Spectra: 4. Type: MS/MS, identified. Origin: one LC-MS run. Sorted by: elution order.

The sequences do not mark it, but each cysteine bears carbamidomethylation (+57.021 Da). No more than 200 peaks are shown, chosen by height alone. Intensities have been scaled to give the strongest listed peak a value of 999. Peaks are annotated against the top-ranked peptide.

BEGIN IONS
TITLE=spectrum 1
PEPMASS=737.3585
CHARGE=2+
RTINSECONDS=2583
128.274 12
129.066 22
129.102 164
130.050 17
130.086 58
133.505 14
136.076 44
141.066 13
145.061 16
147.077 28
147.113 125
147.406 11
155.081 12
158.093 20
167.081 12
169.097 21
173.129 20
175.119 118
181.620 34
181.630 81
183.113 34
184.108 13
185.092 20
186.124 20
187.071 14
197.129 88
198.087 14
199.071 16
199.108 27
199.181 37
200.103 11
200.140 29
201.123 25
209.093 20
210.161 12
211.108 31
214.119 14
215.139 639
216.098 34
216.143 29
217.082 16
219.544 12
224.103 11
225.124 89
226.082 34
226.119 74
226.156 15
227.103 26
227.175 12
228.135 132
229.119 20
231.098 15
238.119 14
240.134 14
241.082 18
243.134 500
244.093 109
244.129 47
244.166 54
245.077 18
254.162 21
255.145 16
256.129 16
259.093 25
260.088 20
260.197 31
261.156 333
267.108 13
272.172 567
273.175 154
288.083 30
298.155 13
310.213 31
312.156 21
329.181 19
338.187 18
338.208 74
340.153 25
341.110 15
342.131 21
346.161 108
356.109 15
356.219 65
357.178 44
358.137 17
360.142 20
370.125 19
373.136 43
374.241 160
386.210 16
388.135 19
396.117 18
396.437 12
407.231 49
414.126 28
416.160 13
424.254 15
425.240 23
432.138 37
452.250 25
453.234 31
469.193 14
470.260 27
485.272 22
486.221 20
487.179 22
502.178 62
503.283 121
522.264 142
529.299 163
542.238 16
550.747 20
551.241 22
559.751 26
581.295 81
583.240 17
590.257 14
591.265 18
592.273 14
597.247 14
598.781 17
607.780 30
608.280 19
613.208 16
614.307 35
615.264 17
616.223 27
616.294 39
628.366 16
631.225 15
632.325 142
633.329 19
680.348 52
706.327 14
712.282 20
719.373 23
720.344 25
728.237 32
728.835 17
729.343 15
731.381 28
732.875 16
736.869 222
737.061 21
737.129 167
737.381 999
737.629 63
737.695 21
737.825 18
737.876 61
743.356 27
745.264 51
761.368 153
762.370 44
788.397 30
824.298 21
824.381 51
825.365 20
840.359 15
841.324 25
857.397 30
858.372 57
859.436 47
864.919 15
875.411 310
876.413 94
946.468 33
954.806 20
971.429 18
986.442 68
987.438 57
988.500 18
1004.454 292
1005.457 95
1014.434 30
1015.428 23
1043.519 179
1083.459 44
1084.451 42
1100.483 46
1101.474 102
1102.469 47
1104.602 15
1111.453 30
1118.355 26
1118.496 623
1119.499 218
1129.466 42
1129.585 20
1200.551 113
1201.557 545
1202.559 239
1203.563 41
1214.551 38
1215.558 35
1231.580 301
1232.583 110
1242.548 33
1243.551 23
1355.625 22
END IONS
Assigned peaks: 147.113 y1 | 261.156 y2 | 374.241 y3 | 503.283 y4 | 632.325 y5 | 761.368 y6 | 875.411 y7 | 1004.454 y8 | 1118.496 y9 | 559.751 y9++ | 1231.580 y10 | 616.294 y10++ | 243.134 b2 | 356.219 b3 | 470.260 b4 | 971.429 b8 | 1100.483 b9 | 129.102 y1-H2O | 130.086 y1-NH3 | 244.129 y2-NH3 | 485.272 y4-H2O | 743.356 y6-H2O | 857.397 y7-H2O | 986.442 y8-H2O | 1101.474 y9-NH3 | 550.747 y9-H2O++ | 551.241 y9-NH3++ | 1214.551 y10-NH3 | 607.780 y10-NH3++ | 225.124 b2-H2O | 338.208 b3-H2O | 452.250 b4-H2O | 453.234 b4-NH3 | 581.295 b5-H2O | 824.381 b7-H2O | 825.365 b7-NH3 | 215.139 a2 | 199.181 LL-CO internal | 200.140 LN-CO internal | 216.098 NE-CO internal | 226.082 NE-H2O internal | 227.175 LL internal | 228.135 LN internal | 231.098 EE-CO internal | 241.082 EE-H2O internal | 244.093 NE internal | 259.093 EE internal | 357.178 LNE internal | 358.137 NEN internal | 370.125 EEE-H2O internal | 373.136 ENE internal | 388.135 EEE internal | 486.221 EEIN internal | 487.179 NENE internal | 502.178 ENEE internal | 216.143 a2 isotope | 608.280 y10-NH3++ isotope | 633.329 y5 isotope | 762.370 y6 isotope | 876.413 y7 isotope | 987.438 y8-H2O isotope | 1005.457 y8 isotope | 1102.469 y9-NH3 isotope | 1119.499 y9 isotope | 1215.558 y10-NH3 isotope | 1232.583 y10 isotope
Best match: ELLNENEEEINK
Confidence: 99%
Species: Cricetulus griseus

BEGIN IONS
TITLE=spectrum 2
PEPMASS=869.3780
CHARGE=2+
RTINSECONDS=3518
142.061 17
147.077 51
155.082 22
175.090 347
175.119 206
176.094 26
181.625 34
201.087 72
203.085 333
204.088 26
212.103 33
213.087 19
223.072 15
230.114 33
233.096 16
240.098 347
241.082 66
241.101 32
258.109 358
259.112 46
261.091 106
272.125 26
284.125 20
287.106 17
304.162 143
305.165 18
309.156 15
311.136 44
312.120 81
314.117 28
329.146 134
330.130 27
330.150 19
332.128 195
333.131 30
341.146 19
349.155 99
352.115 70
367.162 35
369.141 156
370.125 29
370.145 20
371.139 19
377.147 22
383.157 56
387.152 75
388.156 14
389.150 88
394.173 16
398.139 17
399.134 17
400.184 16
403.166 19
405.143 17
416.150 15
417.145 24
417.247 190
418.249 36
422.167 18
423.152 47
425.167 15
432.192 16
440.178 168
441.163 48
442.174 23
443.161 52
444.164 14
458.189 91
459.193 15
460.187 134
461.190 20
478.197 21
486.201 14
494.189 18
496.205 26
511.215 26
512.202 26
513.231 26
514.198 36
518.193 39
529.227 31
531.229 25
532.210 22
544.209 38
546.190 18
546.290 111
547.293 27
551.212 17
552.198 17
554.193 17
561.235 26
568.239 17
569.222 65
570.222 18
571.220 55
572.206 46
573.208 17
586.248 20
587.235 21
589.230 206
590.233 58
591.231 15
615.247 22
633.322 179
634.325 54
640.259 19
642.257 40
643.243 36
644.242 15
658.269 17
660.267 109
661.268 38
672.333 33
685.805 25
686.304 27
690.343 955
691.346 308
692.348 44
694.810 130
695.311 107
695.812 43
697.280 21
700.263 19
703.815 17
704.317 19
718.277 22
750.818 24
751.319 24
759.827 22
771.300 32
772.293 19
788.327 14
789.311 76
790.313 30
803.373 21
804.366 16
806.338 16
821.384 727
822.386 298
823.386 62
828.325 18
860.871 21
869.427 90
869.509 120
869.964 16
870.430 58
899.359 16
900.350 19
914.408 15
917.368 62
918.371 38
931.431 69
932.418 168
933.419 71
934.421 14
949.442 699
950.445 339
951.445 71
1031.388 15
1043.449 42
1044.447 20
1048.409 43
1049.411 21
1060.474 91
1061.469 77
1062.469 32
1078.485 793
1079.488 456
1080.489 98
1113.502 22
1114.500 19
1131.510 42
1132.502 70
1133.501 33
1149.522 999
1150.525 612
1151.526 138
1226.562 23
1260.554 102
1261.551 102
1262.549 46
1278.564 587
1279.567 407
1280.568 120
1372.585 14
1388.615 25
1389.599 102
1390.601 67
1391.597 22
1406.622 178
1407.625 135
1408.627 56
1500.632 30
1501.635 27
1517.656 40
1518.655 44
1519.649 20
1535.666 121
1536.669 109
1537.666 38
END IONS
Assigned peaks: 175.119 y1 | 304.162 y2 | 417.247 y3 | 546.290 y4 | 633.322 y5 | 690.343 y6 | 821.384 y7 | 949.442 y8 | 1078.485 y9 | 1149.522 y10 | 1278.564 y11 | 1406.622 y12 | 703.815 y12++ | 1535.666 y13 | 203.085 b2 | 332.128 b3 | 460.187 b4 | 589.230 b5 | 660.267 b6 | 789.311 b7 | 917.368 b8 | 1048.409 b9 | 672.333 y6-H2O | 803.373 y7-H2O | 931.431 y8-H2O | 932.418 y8-NH3 | 1060.474 y9-H2O | 531.229 y9-NH3++ | 1131.510 y10-H2O | 1132.502 y10-NH3 | 1260.554 y11-H2O | 1388.615 y12-H2O | 1389.599 y12-NH3 | 694.810 y12-H2O++ | 1517.656 y13-H2O | 759.827 y13-NH3++ | 314.117 b3-H2O | 442.174 b4-H2O | 443.161 b4-NH3 | 571.220 b5-H2O | 572.206 b5-NH3 | 642.257 b6-H2O | 643.243 b6-NH3 | 771.300 b7-H2O | 899.359 b8-H2O | 900.350 b8-NH3 | 1031.388 b9-NH3 | 175.090 a2 | 432.192 a4 | 561.235 a5 | 201.087 EA internal | 230.114 EQ-CO internal | 233.096 ME-CO internal | 240.098 EQ-H2O internal | 258.109 EQ internal | 261.091 ME internal | 311.136 QEA-H2O internal | 312.120 EAE-H2O internal | 329.146 QEA internal | 330.130 EAE internal | 369.141 EQE-H2O internal | 371.139 MEQ-H2O internal | 387.152 EQE internal | 389.150 MEQ internal | 405.143 MGSE internal | 458.189 EQEA internal | 518.193 MEQE internal | 176.094 a2 isotope | 204.088 b2 isotope | 241.101 EQ-H2O internal isotope | 259.112 EQ internal isotope | 305.165 y2 isotope | 330.150 QEA internal isotope | 333.131 b3 isotope | 370.145 EQE-H2O internal isotope | 388.156 EQE internal isotope | 418.249 y3 isotope | 444.164 b4-NH3 isotope | 459.193 EQEA internal isotope | 461.190 b4 isotope | 547.293 y4 isotope | 573.208 b5-NH3 isotope | 590.233 b5 isotope | 634.325 y5 isotope | 644.242 b6-NH3 isotope | 661.268 b6 isotope | 691.346 y6 isotope | 692.348 y6 2nd isotope | 695.311 y12-H2O++ isotope | 695.812 y12-H2O++ 2nd isotope | 704.317 y12++ isotope | 790.313 b7 isotope | 822.386 y7 isotope | 823.386 y7 2nd isotope | 918.371 b8 isotope | 933.419 y8-NH3 isotope | 934.421 y8-NH3 2nd isotope | 950.445 y8 isotope | 951.445 y8 2nd isotope | 1049.411 b9 isotope | 1061.469 y9-H2O isotope | 1062.469 y9-H2O 2nd isotope | 1079.488 y9 isotope | 1080.489 y9 2nd isotope | 1133.501 y10-NH3 isotope | 1150.525 y10 isotope | 1151.526 y10 2nd isotope | 1261.551 y11-H2O isotope | 1262.549 y11-H2O 2nd isotope | 1279.567 y11 isotope | 1280.568 y11 2nd isotope | 1390.601 y12-NH3 isotope | 1391.597 y12-NH3 2nd isotope | 1407.625 y12 isotope | 1408.627 y12 2nd isotope | 1518.655 y13-H2O isotope | 1519.649 y13-H2O 2nd isotope | 1536.669 y13 isotope | 1537.666 y13 2nd isotope
Best match: AMEQEAEQMGSELER
Confidence: 99%

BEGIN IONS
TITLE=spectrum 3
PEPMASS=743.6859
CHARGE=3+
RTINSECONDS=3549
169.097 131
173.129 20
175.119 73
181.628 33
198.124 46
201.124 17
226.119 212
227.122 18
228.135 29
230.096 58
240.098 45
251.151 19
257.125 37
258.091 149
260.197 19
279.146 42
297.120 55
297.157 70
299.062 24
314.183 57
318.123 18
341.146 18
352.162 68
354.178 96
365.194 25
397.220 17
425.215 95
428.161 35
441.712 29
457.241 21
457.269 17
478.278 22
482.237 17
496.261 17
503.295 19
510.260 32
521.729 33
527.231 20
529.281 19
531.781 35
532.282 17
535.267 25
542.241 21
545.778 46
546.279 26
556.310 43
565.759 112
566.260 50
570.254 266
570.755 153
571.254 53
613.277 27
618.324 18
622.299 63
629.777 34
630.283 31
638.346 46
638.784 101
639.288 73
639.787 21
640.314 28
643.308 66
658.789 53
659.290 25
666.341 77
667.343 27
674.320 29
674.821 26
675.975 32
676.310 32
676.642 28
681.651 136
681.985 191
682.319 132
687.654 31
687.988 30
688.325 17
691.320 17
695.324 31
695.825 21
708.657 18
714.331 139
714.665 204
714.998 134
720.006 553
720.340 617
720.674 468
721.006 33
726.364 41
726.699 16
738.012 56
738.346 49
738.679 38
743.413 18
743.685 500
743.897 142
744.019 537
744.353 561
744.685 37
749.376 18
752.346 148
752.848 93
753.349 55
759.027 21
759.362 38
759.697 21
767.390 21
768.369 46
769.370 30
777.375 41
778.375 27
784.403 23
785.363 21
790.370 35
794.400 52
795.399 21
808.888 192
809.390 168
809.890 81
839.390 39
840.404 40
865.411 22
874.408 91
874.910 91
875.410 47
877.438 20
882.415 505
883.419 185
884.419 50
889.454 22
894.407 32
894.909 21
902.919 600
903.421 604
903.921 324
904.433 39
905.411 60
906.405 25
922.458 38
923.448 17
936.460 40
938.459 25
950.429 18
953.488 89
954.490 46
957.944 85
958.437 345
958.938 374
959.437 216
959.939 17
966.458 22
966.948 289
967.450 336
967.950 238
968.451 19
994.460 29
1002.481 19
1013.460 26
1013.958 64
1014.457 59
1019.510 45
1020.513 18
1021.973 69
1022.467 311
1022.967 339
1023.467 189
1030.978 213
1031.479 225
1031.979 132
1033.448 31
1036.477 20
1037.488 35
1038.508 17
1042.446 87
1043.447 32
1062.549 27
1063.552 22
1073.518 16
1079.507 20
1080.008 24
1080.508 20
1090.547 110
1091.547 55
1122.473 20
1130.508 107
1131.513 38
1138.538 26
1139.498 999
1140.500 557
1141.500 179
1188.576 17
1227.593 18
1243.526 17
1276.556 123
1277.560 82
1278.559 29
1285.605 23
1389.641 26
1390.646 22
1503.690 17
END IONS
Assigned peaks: 175.119 y1 | 535.267 y4 | 622.299 y5 | 785.363 y6 | 882.415 y7 | 441.712 y7++ | 1042.446 y8 | 521.729 y8++ | 1139.498 y9 | 570.254 y9++ | 1276.556 y10 | 638.784 y10++ | 1389.641 y11 | 695.324 y11++ | 1503.690 y12 | 752.346 y12++ | 808.888 y13++ | 874.408 y14++ | 902.919 y15++ | 966.948 y16++ | 1030.978 y17++ | 687.654 y17+++ | 1079.507 y18++ | 720.006 y18+++ | 169.097 b2 | 297.157 b3 | 425.215 b4 | 482.237 b5 | 613.277 b6 | 726.364 b7 | 840.404 b8 | 953.488 b9 | 1090.547 b10 | 545.778 b10++ | 674.320 b12++ | 318.123 y2-NH3 | 1122.473 y9-NH3 | 629.777 y10-H2O++ | 865.411 y14-H2O++ | 894.407 y15-NH3++ | 957.944 y16-H2O++ | 958.437 y16-NH3++ | 1021.973 y17-H2O++ | 1022.467 y17-NH3++ | 279.146 b3-H2O | 936.460 b9-NH3 | 1073.518 b10-NH3 | 714.331 b13-NH3++ | 397.220 a4 | 1062.549 a10 | 738.012 precursor-NH3+++ | 743.685 precursor+++ | 173.129 SL-CO internal | 198.124 PQ-CO internal | 201.124 SL internal | 226.119 PQ internal | 228.135 LN internal | 230.096 PC-CO internal | 251.151 LH internal | 257.125 QQ internal | 258.091 PC internal | 354.178 PQQ internal | 365.194 NLH internal | 478.278 LNLH internal | 542.241 PQQGM internal | 227.122 PQ internal isotope | 546.279 b10++ isotope | 570.755 y9++ isotope | 571.254 y9++ 2nd isotope | 630.283 y10-H2O++ isotope | 639.288 y10++ isotope | 639.787 y10++ 2nd isotope | 674.821 b12++ isotope | 687.988 y17+++ isotope | 688.325 y17+++ 2nd isotope | 695.825 y11++ isotope | 720.340 y18+++ isotope | 720.674 y18+++ 2nd isotope | 721.006 y18+++ 3rd isotope | 738.346 precursor-NH3+++ isotope | 738.679 precursor-NH3+++ 2nd isotope | 744.019 precursor+++ isotope | 744.353 precursor+++ 2nd isotope | 744.685 precursor+++ 3rd isotope | 752.848 y12++ isotope | 753.349 y12++ 2nd isotope | 809.390 y13++ isotope | 809.890 y13++ 2nd isotope | 874.910 y14++ isotope | 875.410 y14++ 2nd isotope | 883.419 y7 isotope | 884.419 y7 2nd isotope | 894.909 y15-NH3++ isotope | 903.421 y15++ isotope | 903.921 y15++ 2nd isotope | 954.490 b9 isotope | 958.938 y16-NH3++ isotope | 959.437 y16-NH3++ 2nd isotope | 959.939 y16-NH3++ 3rd isotope | 967.450 y16++ isotope | 967.950 y16++ 2nd isotope | 968.451 y16++ 3rd isotope | 1022.967 y17-NH3++ isotope | 1023.467 y17-NH3++ 2nd isotope | 1031.479 y17++ isotope | 1031.979 y17++ 2nd isotope | 1043.447 y8 isotope | 1063.552 a10 isotope | 1080.008 y18++ isotope | 1080.508 y18++ 2nd isotope | 1091.547 b10 isotope | 1140.500 y9 isotope | 1141.500 y9 2nd isotope | 1277.560 y10 isotope | 1278.559 y10 2nd isotope | 1390.646 y11 isotope
Best match: APQQGMLNLHPCPYSSLCR
Confidence: 99%

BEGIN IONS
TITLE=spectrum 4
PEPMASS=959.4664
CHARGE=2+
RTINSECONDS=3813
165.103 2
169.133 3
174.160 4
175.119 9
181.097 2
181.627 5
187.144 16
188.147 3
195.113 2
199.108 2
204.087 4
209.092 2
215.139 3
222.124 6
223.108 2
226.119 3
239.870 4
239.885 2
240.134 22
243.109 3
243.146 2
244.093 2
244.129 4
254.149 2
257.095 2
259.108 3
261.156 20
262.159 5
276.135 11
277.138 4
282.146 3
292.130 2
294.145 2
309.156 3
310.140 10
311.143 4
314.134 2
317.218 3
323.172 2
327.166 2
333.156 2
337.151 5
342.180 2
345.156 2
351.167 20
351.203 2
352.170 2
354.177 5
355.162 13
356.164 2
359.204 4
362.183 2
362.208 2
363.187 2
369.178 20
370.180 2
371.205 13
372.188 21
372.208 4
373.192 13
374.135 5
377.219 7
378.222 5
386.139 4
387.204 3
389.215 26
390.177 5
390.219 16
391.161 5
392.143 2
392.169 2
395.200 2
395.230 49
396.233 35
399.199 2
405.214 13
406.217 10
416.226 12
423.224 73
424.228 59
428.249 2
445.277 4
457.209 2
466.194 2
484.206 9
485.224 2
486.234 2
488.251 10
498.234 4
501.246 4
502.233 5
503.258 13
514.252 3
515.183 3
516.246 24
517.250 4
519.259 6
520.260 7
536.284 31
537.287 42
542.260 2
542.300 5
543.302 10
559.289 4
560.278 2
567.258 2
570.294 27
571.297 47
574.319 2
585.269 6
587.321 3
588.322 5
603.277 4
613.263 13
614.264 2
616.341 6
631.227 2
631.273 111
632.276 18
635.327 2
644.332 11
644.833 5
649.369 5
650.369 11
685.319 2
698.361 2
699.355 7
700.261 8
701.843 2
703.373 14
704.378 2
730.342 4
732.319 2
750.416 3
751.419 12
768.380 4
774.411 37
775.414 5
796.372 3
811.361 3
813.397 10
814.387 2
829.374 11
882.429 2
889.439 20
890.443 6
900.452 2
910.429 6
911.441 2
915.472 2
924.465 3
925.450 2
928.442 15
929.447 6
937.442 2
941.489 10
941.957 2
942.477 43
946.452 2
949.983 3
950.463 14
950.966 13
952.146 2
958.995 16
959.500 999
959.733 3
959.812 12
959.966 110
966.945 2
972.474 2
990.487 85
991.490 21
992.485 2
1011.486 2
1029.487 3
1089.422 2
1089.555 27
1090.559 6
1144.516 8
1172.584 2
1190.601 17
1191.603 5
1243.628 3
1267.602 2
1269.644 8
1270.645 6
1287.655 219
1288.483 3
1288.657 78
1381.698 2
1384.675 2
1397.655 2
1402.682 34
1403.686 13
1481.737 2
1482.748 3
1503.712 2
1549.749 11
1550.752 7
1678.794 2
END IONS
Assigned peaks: 175.119 y1 | 359.204 y3 | 416.226 y4 | 503.258 y5 | 616.341 y6 | 703.373 y7 | 774.411 y8 | 889.439 y9 | 990.487 y10 | 1089.555 y11 | 1190.601 y12 | 1287.655 y13 | 644.332 y13++ | 1402.682 y14 | 701.843 y14++ | 1549.749 y15 | 1678.794 y16 | 240.134 b2 | 369.178 b3 | 516.246 b4 | 631.273 b5 | 829.374 b7 | 928.442 b8 | 1029.487 b9 | 1144.516 b10 | 342.180 y3-NH3 | 399.199 y4-NH3 | 486.234 y5-NH3 | 972.474 y10-H2O | 1172.584 y12-H2O | 1269.644 y13-H2O | 635.327 y13-H2O++ | 1384.675 y14-H2O | 222.124 b2-H2O | 223.108 b2-NH3 | 351.167 b3-H2O | 498.234 b4-H2O | 613.263 b5-H2O | 811.361 b7-H2O | 910.429 b8-H2O | 1011.486 b9-H2O | 1397.655 b13-H2O | 488.251 a4 | 603.277 a5 | 900.452 a8 | 950.463 precursor-H2O++ | 181.097 PT-H2O internal | 199.108 PT internal | 314.134 DPT internal | 374.135 EFD-H2O internal | 387.204 KEF-H2O internal | 392.143 EFD internal | 405.214 KEF internal | 514.252 PTVTD internal | 352.170 b3-H2O isotope | 370.180 b3 isotope | 517.250 b4 isotope | 614.264 b5-H2O isotope | 632.276 b5 isotope | 644.833 y13++ isotope | 704.378 y7 isotope | 775.414 y8 isotope | 890.443 y9 isotope | 929.447 b8 isotope | 950.966 precursor-H2O++ isotope | 991.490 y10 isotope | 992.485 y10 2nd isotope | 1090.559 y11 isotope | 1191.603 y12 isotope | 1270.645 y13-H2O isotope | 1288.657 y13 isotope | 1403.686 y14 isotope | 1550.752 y15 isotope
Best match: [Gln->pyro-Glu]-QKEFDPTVTDASLSGPSR
Confidence: 99%

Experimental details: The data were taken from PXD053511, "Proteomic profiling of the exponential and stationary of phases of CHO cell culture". The sample was obtained from Cricetulus griseus. Sample conditions: strain: CHO-K1GS (non-antibody producing); material: cell pellet; medium: CD FortiCHO with 4 mM L-glutamine; treatment: cycloheximide before harvest; dose: 100 µg/ml for 5 min; time: 96 h (exponential phase). The sample was digested using trypsin. How were the spectra acquired? On Orbitrap Eclipse, using HCD.